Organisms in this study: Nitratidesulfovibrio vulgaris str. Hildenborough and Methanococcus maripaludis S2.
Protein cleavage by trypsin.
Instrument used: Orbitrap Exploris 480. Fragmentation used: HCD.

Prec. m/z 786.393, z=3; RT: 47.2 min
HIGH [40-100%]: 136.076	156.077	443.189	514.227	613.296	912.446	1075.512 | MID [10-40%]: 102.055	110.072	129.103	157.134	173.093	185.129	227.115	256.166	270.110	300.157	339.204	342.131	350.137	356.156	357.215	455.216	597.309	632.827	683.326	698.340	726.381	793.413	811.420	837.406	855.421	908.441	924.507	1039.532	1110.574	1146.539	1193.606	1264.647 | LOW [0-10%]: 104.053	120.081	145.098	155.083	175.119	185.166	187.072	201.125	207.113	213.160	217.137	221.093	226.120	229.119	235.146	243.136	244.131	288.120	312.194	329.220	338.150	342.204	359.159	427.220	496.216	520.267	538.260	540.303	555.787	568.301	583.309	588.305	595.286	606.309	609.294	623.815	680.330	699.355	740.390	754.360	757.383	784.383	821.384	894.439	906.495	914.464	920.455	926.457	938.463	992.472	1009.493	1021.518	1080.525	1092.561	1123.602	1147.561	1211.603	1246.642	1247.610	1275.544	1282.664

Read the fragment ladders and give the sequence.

Given a precursor m/z of 786.393 and a charge of 3+, the neutral mass equals 2356.157 Da.

y ladder, read from the C-terminal end, beginning with water plus a proton (19.018):
y1 156.077: +137.059 = H
y2 227.115: +71.038 = A
y3 356.156: +129.041 = E
y4 443.189: +87.033 = S
y5 514.227: +71.038 = A
y6 613.296: +99.069 = V
y7 726.381: +113.085 = L/I
y8 855.421: +129.040 = E
y9 912.446: +57.025 = G
y10 1075.512: +163.066 = Y
y11 1146.539: +71.027 = A
Spacing between the final y ion and MH+: 1210.63 = a gap, left open

b ladder, starting at 1.007 for a proton, read from the N-terminus:
b2 185.129: +184.122 = a mass that would fit A + L/I
b3 256.166: +71.037 = A
b4 357.215: +101.049 = T
b6 583.309: +226.094 = a mass that would fit E + P
b7 698.340: +115.031 = D
b8 811.420: +113.080 = L/I
b9 924.507: +113.087 = L/I
b10 1039.532: +115.025 = D
b11 1110.574: +71.042 = A
b12 1211.603: +101.029 = T

Sequence with mass gaps: [184.122]AT[226.094]DLLDATAYGELVASEAH. Mass does not tell L from I, so L stands for either.

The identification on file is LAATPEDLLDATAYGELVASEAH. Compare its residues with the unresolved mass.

The gap of 184.122 is LA, calculated 184.121.
The gap of 226.094 is PE, calculated 226.095.
The whole peptide comes to 2356.143 Da, against 2356.157 measured.

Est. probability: 0.99
Fragment ions:
102.06 imm. E
110.07 imm. H
136.08 imm. Y
145.10 int. AT-28
155.08 int. AT-18
156.08 y_1
157.13 a_2
173.09 int. AT
185.13 b_2
185.17 int. LV-28
187.07 int. DA
201.13 int. DL-28
213.16 int. LV
221.09 int. YG
226.12 int. AAT-18
227.12 y_2
229.12 int. DL
243.14 int. EL
244.13 int. AAT
256.17 b_3
270.11 int. DAT-18
288.12 int. DAT
300.16 int. LDA
329.22 a_4
338.15 y_3-18
339.20 b_4-18
342.13 int. PED
342.20 int. DLL
350.14 int. YGE
356.16 y_3
357.22 b_4
359.16 int. DATA
443.19 y_4
455.22 int. PEDL
496.22 y_5-18
514.23 y_5
538.26 y_10^2
568.30 int. PEDLL
583.31 b_6
595.29 y_6-18
613.30 y_6
680.33 b_7-18
683.33 int. PEDLLD
698.34 b_7
726.38 y_7
793.41 b_8-18
811.42 b_8
837.41 y_8-18
855.42 y_8
894.44 y_9-18
906.50 b_9-18
912.45 y_9
924.51 b_9
1021.52 b_10-18
1039.53 b_10
1075.51 y_10
1092.56 b_11-18
1110.57 b_11
1146.54 y_11
1193.61 b_12-18
1211.60 b_12
1247.61 y_12
1264.65 b_13-18
1282.66 b_13